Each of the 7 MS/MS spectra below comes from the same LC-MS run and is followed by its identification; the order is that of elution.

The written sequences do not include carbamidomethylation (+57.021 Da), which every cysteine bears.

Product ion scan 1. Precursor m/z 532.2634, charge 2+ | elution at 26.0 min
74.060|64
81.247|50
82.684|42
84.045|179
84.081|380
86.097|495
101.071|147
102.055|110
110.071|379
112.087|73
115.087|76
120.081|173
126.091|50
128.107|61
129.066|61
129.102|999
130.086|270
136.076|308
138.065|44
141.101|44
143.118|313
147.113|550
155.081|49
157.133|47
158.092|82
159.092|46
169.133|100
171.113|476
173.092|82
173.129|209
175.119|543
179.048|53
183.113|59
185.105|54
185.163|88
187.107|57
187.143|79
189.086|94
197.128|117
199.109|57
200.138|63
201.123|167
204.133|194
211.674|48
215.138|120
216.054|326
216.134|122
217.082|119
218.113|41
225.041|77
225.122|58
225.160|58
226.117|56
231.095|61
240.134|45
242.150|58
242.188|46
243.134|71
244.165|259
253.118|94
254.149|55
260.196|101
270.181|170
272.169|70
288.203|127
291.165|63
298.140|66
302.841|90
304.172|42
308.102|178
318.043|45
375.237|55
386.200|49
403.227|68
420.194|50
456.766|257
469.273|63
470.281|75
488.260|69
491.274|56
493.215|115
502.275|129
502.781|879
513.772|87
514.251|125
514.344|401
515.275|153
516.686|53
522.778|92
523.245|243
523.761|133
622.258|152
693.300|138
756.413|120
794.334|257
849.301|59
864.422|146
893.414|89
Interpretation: VAVTAEACSR (prob. 0.99)
Modifications: only the fixed ones; Mass error: -0.5 ppm; Measured neutral mass: 1062.512 Da
Assigned peaks:
y1	175.119
y4	493.215
y5	622.258
y6	693.300
y7	794.334
y8	893.414
b2	171.113
b3	270.181
y1-NH3	158.092
a2	143.118
a3	242.188
immonium T	74.060
immonium E-H2O	84.045
immonium E	102.055
immonium R-NH3	112.087

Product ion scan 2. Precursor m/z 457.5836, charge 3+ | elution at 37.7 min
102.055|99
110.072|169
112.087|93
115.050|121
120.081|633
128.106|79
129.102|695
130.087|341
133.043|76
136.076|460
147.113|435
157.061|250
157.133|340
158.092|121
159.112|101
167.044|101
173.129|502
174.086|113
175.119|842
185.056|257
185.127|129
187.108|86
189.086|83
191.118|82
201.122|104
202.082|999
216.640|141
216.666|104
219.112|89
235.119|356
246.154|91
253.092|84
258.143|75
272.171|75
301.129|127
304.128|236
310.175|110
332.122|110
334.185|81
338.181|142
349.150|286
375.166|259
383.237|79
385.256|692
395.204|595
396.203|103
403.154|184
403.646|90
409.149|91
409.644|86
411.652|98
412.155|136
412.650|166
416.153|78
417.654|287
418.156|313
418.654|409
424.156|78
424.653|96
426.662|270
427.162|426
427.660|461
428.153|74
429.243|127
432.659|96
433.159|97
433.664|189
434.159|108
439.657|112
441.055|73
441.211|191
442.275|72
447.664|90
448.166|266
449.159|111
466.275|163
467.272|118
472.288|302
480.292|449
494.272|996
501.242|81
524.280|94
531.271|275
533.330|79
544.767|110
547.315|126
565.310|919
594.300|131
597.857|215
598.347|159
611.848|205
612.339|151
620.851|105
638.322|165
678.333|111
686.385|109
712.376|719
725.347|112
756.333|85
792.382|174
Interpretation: RM[Oxidation]LNFNVPHVK (prob. 0.90)
Modifications: oxidation on M2; Mass error: +0.1 ppm; Measured neutral mass: 1369.729 Da
Assigned peaks:
y1	147.113
y3	383.237
y4	480.292
b4	531.271
b5	678.333
b6	792.382
y1-H2O	129.102
y1-NH3	130.087
b4-CH4SO	467.272
immonium H	110.072
immonium R-NH3	112.087
immonium F	120.081

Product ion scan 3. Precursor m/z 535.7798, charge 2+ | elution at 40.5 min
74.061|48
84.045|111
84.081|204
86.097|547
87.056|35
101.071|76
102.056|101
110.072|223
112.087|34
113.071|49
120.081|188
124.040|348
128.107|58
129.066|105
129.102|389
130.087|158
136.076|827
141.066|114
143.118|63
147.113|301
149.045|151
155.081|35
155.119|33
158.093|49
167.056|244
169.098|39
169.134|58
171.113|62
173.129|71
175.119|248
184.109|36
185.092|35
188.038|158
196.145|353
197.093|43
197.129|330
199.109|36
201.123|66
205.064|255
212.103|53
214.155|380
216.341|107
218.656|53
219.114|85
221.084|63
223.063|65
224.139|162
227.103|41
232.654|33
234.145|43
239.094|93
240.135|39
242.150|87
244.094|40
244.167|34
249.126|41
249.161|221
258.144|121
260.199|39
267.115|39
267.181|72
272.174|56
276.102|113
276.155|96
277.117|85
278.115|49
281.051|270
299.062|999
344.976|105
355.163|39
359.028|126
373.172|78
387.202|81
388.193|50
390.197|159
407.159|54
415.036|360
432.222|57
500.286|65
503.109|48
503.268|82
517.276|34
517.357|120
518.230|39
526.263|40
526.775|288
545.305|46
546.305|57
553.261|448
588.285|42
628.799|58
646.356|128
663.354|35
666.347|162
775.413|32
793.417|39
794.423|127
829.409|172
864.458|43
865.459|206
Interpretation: QIYIYNEK (prob. 0.99)
Modifications: none; Mass error: +0.6 ppm; Measured neutral mass: 1069.545 Da
Assigned peaks:
y1	147.113
y2	276.155
y3	390.197
y4	553.261
y5	666.347
y6	829.409
b2	242.150
y1-H2O	129.102
y1-NH3	130.087
y2-H2O	258.144
y3-NH3	373.172
b2-H2O	224.139
b3-H2O	387.202
b4-H2O	500.286
b5-H2O	663.354
a1	101.071
a2	214.155
precursor-H2O++	526.775
int. YNE	407.159
immonium E-H2O	84.045
immonium K-NH3	84.081
immonium L/I	86.097
immonium N	87.056
immonium E	102.056
immonium Y	136.076
Further peaks fit a co-eluting peptide: GM[Oxidation]AFTLQER (2+), giving y1 175.119, b2 205.064, b3 276.102, y3 432.222, y4 545.305, y5 646.356, y6 793.417, y7 864.458

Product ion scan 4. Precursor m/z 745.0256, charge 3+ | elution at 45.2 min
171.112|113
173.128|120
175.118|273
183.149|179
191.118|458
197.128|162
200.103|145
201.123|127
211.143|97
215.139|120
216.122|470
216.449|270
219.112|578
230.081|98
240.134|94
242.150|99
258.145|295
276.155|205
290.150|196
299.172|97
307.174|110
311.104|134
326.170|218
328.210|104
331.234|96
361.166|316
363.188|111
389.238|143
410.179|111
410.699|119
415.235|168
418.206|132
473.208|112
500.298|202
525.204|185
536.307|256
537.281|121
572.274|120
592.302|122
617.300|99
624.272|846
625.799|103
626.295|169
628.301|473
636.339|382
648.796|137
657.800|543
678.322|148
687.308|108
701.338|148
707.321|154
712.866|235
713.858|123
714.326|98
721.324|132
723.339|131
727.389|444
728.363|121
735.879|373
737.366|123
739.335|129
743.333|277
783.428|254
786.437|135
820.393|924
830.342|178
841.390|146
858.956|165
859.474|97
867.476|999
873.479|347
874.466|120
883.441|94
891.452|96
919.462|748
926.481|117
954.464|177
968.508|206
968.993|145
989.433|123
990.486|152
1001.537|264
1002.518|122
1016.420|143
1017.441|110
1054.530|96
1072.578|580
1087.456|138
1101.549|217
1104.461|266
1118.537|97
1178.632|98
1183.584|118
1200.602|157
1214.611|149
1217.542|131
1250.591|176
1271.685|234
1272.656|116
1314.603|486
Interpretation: GSQHDVPVVPLDM[Oxidation]VDHQTDK (prob. 0.99)
Modifications: oxidation on M13; Mass error: +3.1 ppm; Measured neutral mass: 2232.055 Da
Assigned peaks:
y3	363.188
y5	628.301
y6	743.333
y8	989.433
y9	1104.461
y10	1217.542
y11	1314.603
y11++	657.800
b4	410.179
b5	525.204
b6	624.272
b7	721.324
b7++	361.166
b8	820.393
b8++	410.699
b9	919.462
y11-CH4SO	1250.591
y11-CH4SO++	625.799
y11-H2O++	648.796
int. PLD	326.170
int. PLDM[Oxidation]	473.208
int. PLDM[Oxidation]V	572.274
Further peaks fit a co-eluting peptide: AFAQAQSHIFIEK (2+), giving b2 219.112, y2 276.155, b3 290.150, y3 389.238, b4 418.206, y4 536.307, b6 617.300, b8 841.390, y7 873.479, y8 1001.537, y9 1072.578, b10 1101.549

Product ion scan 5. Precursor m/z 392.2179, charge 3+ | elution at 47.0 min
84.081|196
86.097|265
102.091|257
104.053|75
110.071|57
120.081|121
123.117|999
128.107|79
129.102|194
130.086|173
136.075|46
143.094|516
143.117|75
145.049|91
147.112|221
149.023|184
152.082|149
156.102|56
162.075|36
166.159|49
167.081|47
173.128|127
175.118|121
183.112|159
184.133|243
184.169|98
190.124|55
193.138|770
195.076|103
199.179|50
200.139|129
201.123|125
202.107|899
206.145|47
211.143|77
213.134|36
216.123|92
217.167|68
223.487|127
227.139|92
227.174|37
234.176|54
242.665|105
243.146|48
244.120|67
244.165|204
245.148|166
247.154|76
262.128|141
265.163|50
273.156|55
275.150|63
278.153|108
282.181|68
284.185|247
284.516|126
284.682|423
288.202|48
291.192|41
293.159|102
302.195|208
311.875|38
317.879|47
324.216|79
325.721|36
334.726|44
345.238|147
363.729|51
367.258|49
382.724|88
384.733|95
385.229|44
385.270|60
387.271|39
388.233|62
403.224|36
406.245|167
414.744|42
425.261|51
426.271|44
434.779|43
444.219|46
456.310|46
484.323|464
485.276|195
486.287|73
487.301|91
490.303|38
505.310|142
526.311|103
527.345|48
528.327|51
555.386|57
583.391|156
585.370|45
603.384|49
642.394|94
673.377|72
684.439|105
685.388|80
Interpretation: QM[Oxidation]LLFTHIR (prob. 0.90)
Modifications: oxidation on M2; Mass error: -0.8 ppm; Measured neutral mass: 1173.632 Da
Assigned peaks:
y1	175.118
y2	288.202
y3	425.261
y3++	213.134
y4	526.311
y5	673.377
b7++	444.219
immonium L/I	86.097
immonium M	104.053
immonium H	110.071
immonium F	120.081

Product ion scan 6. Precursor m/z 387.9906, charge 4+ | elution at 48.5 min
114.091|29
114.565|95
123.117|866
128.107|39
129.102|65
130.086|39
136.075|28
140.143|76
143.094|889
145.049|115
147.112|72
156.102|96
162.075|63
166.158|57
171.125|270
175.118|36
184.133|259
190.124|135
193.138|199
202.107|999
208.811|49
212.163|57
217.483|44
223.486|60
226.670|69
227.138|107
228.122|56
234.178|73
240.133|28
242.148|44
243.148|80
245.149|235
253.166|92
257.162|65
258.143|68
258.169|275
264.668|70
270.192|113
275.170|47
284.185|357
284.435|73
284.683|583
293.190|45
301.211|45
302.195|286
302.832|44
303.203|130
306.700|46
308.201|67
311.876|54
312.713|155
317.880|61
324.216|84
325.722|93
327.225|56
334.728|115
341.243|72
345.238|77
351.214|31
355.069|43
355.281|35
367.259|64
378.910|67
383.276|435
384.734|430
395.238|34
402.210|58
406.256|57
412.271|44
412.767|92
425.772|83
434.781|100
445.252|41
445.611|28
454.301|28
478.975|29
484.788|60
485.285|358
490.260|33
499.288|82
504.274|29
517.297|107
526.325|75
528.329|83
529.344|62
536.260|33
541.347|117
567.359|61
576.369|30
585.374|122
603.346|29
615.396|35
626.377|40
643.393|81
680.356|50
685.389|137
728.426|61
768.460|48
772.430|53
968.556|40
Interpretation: IQVITAPPVIIEQK (prob. 0.90)
Modifications: none; Mass error: +3.0 ppm; Measured neutral mass: 1547.933 Da
Assigned peaks:
y1	147.112
y2	275.170
y4	517.297
b2	242.148
b4	454.301
y1-H2O	129.102
y1-NH3	130.086
y2-H2O	257.162
y2-NH3	258.143
y4-H2O	499.288
Further peaks fit a co-eluting peptide: IRLPYELQK (3+), giving b2 270.192, b3 383.276, b5 643.393, y5 680.356, b6 772.430

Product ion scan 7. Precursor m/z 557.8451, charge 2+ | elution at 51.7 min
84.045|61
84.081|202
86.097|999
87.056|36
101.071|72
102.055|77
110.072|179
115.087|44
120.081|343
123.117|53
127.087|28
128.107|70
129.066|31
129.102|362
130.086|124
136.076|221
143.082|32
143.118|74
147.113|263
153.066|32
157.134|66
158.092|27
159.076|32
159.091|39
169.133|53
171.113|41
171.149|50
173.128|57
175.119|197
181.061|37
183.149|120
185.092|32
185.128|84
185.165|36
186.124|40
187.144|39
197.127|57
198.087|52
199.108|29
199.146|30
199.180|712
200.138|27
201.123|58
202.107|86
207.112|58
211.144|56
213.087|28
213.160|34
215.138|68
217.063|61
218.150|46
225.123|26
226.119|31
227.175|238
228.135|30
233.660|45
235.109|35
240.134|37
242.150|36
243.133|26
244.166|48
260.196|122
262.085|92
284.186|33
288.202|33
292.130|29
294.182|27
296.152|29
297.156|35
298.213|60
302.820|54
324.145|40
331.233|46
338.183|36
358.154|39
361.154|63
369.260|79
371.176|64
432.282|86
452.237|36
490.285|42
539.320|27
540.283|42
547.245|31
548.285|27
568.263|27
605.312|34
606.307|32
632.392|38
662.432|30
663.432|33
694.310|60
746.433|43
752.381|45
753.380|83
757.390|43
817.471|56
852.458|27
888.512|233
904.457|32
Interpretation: IIAANSITLAK (prob. 0.99)
Modifications: none; Mass error: -0.1 ppm; Measured neutral mass: 1113.676 Da
Assigned peaks:
y1	147.113
y2	218.150
y3	331.233
y4	432.282
y6	632.392
y7	746.433
y8	817.471
y9	888.512
b2	227.175
b3	298.213
y1-H2O	129.102
y1-NH3	130.086
y2-H2O	200.138
y2-NH3	201.123
a2	199.180
immonium K-NH3	84.081
immonium L/I	86.097
immonium N	87.056
Further peaks fit a co-eluting peptide: M[Oxidation]NVFDTELK (2+), giving y2 260.196, b2 262.085, b3 361.154, y4 490.285, y5 605.312, y6 752.381

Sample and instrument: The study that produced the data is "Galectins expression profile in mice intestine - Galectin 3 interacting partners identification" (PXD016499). Source organism: Mus musculus. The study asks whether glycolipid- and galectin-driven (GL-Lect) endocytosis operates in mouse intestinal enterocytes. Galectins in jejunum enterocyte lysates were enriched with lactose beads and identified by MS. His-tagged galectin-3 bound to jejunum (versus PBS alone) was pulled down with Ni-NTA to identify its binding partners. Cleavage enzyme: trypsin. Acquired with HCD fragmentation.